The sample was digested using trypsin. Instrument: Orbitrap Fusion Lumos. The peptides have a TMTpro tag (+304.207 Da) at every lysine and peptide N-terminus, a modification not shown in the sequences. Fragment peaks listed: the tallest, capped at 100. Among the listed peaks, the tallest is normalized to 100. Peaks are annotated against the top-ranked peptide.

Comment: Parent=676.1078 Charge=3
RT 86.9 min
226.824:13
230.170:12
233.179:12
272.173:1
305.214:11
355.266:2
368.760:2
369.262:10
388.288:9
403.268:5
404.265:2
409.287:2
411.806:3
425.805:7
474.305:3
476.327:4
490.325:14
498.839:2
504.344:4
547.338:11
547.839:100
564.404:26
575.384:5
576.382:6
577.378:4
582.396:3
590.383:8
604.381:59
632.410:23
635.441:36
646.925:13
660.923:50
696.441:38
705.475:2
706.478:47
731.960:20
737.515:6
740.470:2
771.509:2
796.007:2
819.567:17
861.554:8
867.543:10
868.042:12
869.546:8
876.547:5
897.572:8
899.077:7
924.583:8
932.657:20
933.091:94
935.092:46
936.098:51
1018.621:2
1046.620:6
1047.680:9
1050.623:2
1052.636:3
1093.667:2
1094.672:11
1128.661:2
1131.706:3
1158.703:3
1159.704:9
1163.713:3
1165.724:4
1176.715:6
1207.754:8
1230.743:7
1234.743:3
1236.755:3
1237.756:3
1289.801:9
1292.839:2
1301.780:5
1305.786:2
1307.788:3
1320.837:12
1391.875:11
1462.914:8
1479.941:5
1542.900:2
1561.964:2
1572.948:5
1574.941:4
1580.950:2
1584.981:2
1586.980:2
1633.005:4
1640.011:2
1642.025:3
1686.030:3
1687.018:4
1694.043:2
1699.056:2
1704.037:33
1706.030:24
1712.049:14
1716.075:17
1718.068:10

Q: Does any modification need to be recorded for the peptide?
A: None.

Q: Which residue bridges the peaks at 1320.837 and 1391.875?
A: Gap 71.038: alanine (A), residue mass 71.037.

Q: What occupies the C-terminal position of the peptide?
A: Leucine or isoleucine, i.e. L/I.

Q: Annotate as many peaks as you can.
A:
547.839: b4++
604.381: b5++
660.923: b6++
706.478: y4
696.441: b7++
635.441: y3
564.404: y2
731.960: b8++
819.567: y5
490.325: b3++
1320.837: b6
1094.672: b4
1391.875: b7
305.214: intact tag
369.262: b1++
1289.801: y9
1047.680: y7
1462.914: b8
1207.754: b5
425.805: b2++
1176.715: y8
737.515: b1
575.384: int(AAK)
504.344: int(AK)
1158.703: y8-H2O
1292.839: a6

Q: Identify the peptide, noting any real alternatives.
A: KLEDLLAAKL
Confidence in the match: confident, 99%

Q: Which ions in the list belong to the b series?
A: b1, b2, b3, b4, b5, b6, b7 and b8.

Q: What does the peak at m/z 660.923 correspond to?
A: m/z 660.923 = b6++; the first 6 residues (KLEDLL), charge 2+.

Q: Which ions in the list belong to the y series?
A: y2, y3, y4, y5, y7, y8 and y9.